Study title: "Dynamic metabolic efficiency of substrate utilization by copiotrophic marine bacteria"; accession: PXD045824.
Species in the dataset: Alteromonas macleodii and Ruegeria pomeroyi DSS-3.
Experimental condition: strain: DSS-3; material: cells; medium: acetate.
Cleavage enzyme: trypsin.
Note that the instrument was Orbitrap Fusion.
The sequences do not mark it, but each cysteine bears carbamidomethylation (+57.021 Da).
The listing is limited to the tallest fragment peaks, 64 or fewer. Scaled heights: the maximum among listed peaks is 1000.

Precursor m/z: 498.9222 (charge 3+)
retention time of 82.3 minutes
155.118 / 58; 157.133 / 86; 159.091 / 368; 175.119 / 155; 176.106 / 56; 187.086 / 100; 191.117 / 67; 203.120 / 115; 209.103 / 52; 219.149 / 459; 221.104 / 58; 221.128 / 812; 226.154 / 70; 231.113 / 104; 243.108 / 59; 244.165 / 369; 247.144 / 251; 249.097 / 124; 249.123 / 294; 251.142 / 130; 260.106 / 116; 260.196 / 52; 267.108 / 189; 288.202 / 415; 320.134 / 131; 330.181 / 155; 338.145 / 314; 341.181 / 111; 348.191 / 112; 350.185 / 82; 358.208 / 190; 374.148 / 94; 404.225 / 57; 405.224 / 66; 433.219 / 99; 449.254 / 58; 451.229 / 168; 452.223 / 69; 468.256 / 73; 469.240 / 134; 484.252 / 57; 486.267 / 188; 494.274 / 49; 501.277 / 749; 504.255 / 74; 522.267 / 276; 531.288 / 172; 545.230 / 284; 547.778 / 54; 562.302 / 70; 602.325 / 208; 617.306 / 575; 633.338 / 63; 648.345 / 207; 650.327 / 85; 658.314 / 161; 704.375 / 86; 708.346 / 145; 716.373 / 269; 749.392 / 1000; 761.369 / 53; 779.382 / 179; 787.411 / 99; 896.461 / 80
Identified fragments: imm(W) 159.09; y2-H2O 226.15; y2 244.17; b2-H2O 249.10; b2 267.11; b3-H2O 320.13; b3 338.15; y3-NH3 341.18; y3 358.21; int MQN 374.15; b4-H2O 433.22; b4 451.23; y4-H2O 468.26; y4-NH3 469.24; y4 486.27; a5 494.27; b5-H2O 504.26; b5 522.27; y5 617.31; b6 708.35; y6 716.37; b7-H2O 761.37; b7 779.38; y7 787.41
Matches: {"EHALAWAVMQNPK": "firm, 99%"}
Elemental formula: C67H103N19O18S
Calculated monoisotopic mass: 1493.7449 Da
Mass error: -0.1 ppm
Share of listed intensity explained: 37%
Backbone bonds with an ion: 10 of 12
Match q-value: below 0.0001
Protein: Phosphoribosylamine--glycine ligase (purD, Q5LTR8)
Residues: 12-24
Probably co-isolated: VFTFPTAGR/2 at m/z 498.27, with y1 175.12; b2 247.14; b3 348.19; y4 404.23; y5 501.28; y6 648.35; y7 749.39; y8 896.46